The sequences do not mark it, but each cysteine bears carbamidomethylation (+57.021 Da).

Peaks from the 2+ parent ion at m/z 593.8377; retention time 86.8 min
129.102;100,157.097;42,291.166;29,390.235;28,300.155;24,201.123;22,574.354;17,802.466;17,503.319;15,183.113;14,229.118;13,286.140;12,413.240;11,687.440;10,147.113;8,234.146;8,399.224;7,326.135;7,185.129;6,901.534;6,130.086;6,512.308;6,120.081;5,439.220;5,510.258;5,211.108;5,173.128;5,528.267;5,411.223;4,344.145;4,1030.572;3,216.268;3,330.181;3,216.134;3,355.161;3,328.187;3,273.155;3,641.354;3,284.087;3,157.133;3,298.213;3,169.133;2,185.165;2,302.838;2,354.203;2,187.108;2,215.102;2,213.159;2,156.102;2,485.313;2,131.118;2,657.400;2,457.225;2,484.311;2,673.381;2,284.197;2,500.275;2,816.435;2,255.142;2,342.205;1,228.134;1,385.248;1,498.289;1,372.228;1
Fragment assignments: 129.102 (a2) | 130.086 (y1-NH3) | 147.113 (y1) | 157.097 (b2) | 157.133 (int. LA-CO) | 185.129 (int. LA) | 185.165 (int. LV-CO) | 187.108 (int. VD-CO) | 201.123 (int. VE-CO) | 211.108 (int. VE-H2O) | 213.159 (int. LV) | 215.102 (int. VD) | 216.134 (y2-H2O) | 229.118 (int. VE) | 234.146 (y2) | 273.155 (y3-H2O) | 284.197 (int. ALV) | 286.140 (b3) | 291.166 (y3) | 298.213 (int. LAL) | 300.155 (int. DLA) | 326.135 (int. EVD-H2O) | 328.187 (int. VEV) | 344.145 (int. EVD) | 372.228 (y4-H2O) | 390.235 (y4) | 399.224 (int. VDLA) | 413.240 (int. DLAL) | 485.313 (y5-H2O) | 503.319 (y5) | 574.354 (y6) | 687.440 (y7) | 802.466 (y8) | 901.534 (y9) | 1030.572 (y10)
Interpretation: GVEVDLALVGSK
Est. probability: 0.99
Modified residues: none
Molecular formula: C52H91N13O18
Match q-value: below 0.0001
Organism: Proteus mirabilis
Residues whose order the peaks leave open: G1-V2

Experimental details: Species listed for the study: Candida albicans and Proteus mirabilis HI4320. Sample details: strain: HI4320; medium: KBM cell culture medium; treatment: none (unconditioned medium); time: 5 h. Enzyme used for proteolysis: trypsin. Instrument for these spectra: Q Exactive HF.